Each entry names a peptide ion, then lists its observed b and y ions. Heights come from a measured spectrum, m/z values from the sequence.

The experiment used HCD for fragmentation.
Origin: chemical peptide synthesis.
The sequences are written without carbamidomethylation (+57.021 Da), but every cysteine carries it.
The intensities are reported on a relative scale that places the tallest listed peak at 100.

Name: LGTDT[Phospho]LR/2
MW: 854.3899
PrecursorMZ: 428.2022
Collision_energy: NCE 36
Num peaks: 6
171.1128 21 b2
175.1190 100 y1
288.2030 59 y2
584.2440 2 y4
685.2916 4 y5
742.3131 11 y6

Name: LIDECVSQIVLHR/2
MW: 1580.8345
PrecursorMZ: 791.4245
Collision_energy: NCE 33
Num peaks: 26
175.1190 39 y1
227.1754 27 b2
312.1779 41 y2
342.2024 29 b3
425.2619 52 y3
426.7561 1 y7 2+
471.2449 10 b4
524.3303 40 y4
556.3057 7 y9 2+
620.8270 7 y10 2+
631.2756 6 b5
637.4144 26 y5
678.3405 19 y11 2+
730.3440 5 b6
734.8824 6 y12 2+
765.4730 22 y6
817.3760 1 b7
852.5050 100 y7
945.4346 4 b8
951.5734 37 y8
1058.5187 3 b9
1111.6041 34 y9
1157.5870 1 b10
1240.6467 14 y10
1355.6736 49 y11
1468.7577 1 y12

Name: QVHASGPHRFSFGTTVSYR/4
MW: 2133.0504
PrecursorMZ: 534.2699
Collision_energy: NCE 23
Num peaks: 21
228.1343 7 b2
262.6450 13 y4 2+
313.1689 13 y5 2+
338.1823 10 y2
425.2143 100 y3
451.2267 3 b12 3+
470.2338 7 b13 3+
503.9164 17 b14 3+
524.2827 73 y4
537.5989 13 b15 3+
537.9391 10 y14 3+
559.2861 3 b10 2+
590.6288 7 y16 3+
625.3304 40 y5
636.3151 43 y17 3+
704.8471 17 b13 2+
726.3781 7 y6
755.3709 17 b14 2+
783.3995 7 y7
805.8948 13 b15 2+
806.4050 13 y14 2+

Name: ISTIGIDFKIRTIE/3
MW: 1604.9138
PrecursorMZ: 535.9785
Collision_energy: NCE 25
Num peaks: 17
148.0604 1 y1
201.1234 22 b2
302.1711 2 b3
453.7740 16 y7 2+
511.2875 2 y8 2+
518.2933 4 y4
567.8295 3 y9 2+
596.3402 47 y10 2+
631.3774 4 y5
652.8823 28 y11 2+
673.3956 3 b12 2+
703.4061 85 y12 2+
746.9221 100 y13 2+
759.4723 2 y6
906.5407 2 y7
1021.5677 2 y8
1191.6732 2 y10

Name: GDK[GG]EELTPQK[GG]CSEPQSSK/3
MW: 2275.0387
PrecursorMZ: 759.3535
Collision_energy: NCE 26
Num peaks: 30
147.1128 1 y1
234.1448 3 y2
321.1768 5 y3
415.1936 12 b3
461.7004 2 y8 2+
544.2361 6 b4
546.2882 18 y5
582.7693 10 y9 2+
646.7986 2 y10 2+
673.2787 5 b5
675.3308 3 y6
677.8335 8 b10 2+
695.3250 100 y11 2+
745.8488 35 y12 2+
757.8488 3 b11 2+
762.3629 11 y7
786.3628 12 b6
801.3649 2 b12 2+
802.3909 8 y13 2+
865.8862 5 b13 2+
866.9122 13 y14 2+
887.4105 28 b7
922.3935 22 y8
931.4335 16 y15 2+
978.4418 2 b15 2+
1021.9578 1 b16 2+
1112.5219 4 b9
1164.5314 6 y9
1292.5900 1 y10
1389.6427 5 y11

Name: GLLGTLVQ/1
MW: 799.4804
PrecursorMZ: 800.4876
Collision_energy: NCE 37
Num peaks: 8
147.0764 100 y1
171.1128 47 b2
246.1448 71 y2
284.1969 69 b3
341.2183 23 b4
359.2289 3 y3
442.2660 42 b5
555.3501 8 b6

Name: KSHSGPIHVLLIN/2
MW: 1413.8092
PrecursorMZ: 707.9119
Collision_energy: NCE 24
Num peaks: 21
133.0608 4 y1
216.1343 1 b2
246.1448 9 y2
353.1932 3 b3
359.2289 4 y3
422.7249 3 b8 2+
440.2252 2 b4
472.2591 9 b9 2+
472.3130 3 y4
528.8011 38 b10 2+
585.3431 100 b11 2+
600.3484 6 y11 2+
641.8851 98 b12 2+
643.8644 5 y12 2+
707.3835 53 b7
844.4424 4 b8
943.5108 7 b9
975.5986 3 y9
1056.5948 8 b10
1062.6306 2 y10
1169.6790 6 b11

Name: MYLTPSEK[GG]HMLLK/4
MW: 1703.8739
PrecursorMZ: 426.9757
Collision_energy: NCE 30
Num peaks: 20
147.1128 36 y1
187.1441 29 y3 2+
260.1969 30 y2
295.1111 34 b2
373.2809 15 y3
399.5534 28 y9 3+
408.1952 13 b3
442.2628 8 y6 2+
504.3214 10 y4
506.7841 4 y7 2+
509.2428 7 b4
550.3000 32 y8 2+
598.8264 100 y9 2+
641.3803 17 y5
649.3503 37 y10 2+
693.3276 5 b6
883.5182 6 y6
1012.5608 4 y7
1099.5929 11 y8
1196.6456 4 y9

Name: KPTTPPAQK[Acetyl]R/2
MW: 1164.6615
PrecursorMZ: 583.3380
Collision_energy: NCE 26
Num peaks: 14
175.1190 2 y1
226.1550 41 b2
327.2027 9 b3
369.7165 22 y6 2+
411.2294 8 b8 2+
420.2403 2 y7 2+
428.2504 33 b4
519.2905 55 y9 2+
525.3031 4 b5
641.3729 10 y5
738.4257 100 y6
839.4734 22 y7
940.5211 43 y8
1037.5739 35 y9